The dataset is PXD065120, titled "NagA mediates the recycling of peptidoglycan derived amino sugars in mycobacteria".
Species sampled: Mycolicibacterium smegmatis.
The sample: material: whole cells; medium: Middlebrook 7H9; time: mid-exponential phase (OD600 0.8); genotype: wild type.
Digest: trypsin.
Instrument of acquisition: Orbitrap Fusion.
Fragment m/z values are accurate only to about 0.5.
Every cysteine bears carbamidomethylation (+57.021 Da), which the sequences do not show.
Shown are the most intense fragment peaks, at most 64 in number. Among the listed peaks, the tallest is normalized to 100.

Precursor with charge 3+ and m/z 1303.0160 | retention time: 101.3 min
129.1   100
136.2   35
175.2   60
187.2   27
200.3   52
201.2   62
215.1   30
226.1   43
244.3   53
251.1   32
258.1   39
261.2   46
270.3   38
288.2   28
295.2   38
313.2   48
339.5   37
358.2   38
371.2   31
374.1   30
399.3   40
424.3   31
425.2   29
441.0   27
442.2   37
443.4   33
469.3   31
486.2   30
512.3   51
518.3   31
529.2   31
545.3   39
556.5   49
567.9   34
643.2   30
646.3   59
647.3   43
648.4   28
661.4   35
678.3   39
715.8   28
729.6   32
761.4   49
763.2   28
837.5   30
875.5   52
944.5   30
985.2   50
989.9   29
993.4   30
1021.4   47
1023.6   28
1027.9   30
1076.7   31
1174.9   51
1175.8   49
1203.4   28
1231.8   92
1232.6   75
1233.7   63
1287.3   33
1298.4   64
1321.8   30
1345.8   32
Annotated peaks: 175.2 is y1; 646.3 is y5; 761.4 is y6; 1021.4 is y8; 1231.8 is y10; 1345.8 is y11; 1174.9 is y20++; 200.3 is b2; 313.2 is b3; 442.2 is b4; 729.6 is b7; 944.5 is b9; 136.2 is Imm-Y; 1232.6 is y10 isotope
Possible peptides:
#1 AKIELSSSQSTSINLPYITVDADKNPLFLDEQLTR	90%
Modified residues: none
Chemical formula: C172H280N44O59
Calculated monoisotopic mass: 3906.0262 Da
Precursor mass error: -0.0 ppm
Share of listed intensity explained: 27%
Backbone bonds with an ion: 12 of 34
Measured neutral mass: 3906.026 Da